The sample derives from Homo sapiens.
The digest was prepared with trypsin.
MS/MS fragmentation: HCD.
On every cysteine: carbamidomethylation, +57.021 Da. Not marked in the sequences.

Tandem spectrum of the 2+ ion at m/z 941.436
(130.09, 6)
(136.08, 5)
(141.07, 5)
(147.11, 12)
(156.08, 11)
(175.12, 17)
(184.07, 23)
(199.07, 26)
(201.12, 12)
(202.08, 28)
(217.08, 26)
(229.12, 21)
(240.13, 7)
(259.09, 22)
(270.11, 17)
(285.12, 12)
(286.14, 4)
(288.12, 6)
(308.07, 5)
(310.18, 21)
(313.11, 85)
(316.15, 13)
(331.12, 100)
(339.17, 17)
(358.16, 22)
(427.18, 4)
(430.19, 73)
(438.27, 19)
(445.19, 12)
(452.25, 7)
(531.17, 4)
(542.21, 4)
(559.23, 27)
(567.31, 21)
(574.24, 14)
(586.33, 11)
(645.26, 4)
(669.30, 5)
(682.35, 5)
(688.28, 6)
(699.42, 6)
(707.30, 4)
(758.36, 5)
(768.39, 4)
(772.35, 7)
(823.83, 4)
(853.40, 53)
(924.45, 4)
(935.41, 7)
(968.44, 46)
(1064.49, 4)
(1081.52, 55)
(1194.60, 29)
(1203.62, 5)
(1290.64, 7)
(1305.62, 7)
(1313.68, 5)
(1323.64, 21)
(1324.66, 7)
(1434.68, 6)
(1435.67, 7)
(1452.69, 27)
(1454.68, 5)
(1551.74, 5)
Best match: (carb)-ASEVEEILDGNDEKYK
Confidence in the match: confident, 99%
Modified residues: carbamylation on the N-terminus; Bond coverage: 12 of 15; From protein: SWI/SNF-related matrix-associated actin-dependent regulator of chromatin subfamily B member 1 (SMARCB1, Q12824); Organism: Homo sapiens; Order not shown by the fragments: A1-S2, G10-D12
Peak annotations:
(130.09, 6) (y1-NH3)
(136.08, 5) (imm. Y)
(141.07, 5) (?)
(147.11, 12) (y1)
(156.08, 11) (?)
(175.12, 17) (?)
(184.07, 23) (b2-H2O)
(199.07, 26) (int(SE-H2O))
(201.12, 12) (int(EV-CO))
(202.08, 28) (b2)
(217.08, 26) (int(SE))
(229.12, 21) (int(EV))
(240.13, 7) (?)
(259.09, 22) (int(EE))
(270.11, 17) (?)
(285.12, 12) (?)
(286.14, 4) (?)
(288.12, 6) (?)
(308.07, 5) (?)
(310.18, 21) (y2)
(313.11, 85) (b3-H2O)
(316.15, 13) (int(SEV))
(331.12, 100) (b3)
(339.17, 17) (?)
(358.16, 22) (?)
(427.18, 4) (?)
(430.19, 73) (b4)
(438.27, 19) (y3)
(445.19, 12) (int(SEVE))
(452.25, 7) (?)
(531.17, 4) (?)
(542.21, 4) (?)
(559.23, 27) (b5)
(567.31, 21) (y4)
(574.24, 14) (?)
(586.33, 11) (?)
(645.26, 4) (?)
(669.30, 5) (?)
(682.35, 5) (?)
(688.28, 6) (b6)
(699.42, 6) (?)
(707.30, 4) (?)
(758.36, 5) (?)
(768.39, 4) (?)
(772.35, 7) (?)
(823.83, 4) (?)
(853.40, 53) (y7)
(924.45, 4) (?)
(935.41, 7) (?)
(968.44, 46) (y8)
(1064.49, 4) (y9-NH3)
(1081.52, 55) (y9)
(1194.60, 29) (y10)
(1203.62, 5) (?)
(1290.64, 7) (?)
(1305.62, 7) (y11-H2O)
(1313.68, 5) (?)
(1323.64, 21) (y11)
(1324.66, 7) (?)
(1434.68, 6) (y12-H2O)
(1435.67, 7) (y12-NH3)
(1452.69, 27) (y12)
(1454.68, 5) (?)
(1551.74, 5) (y13)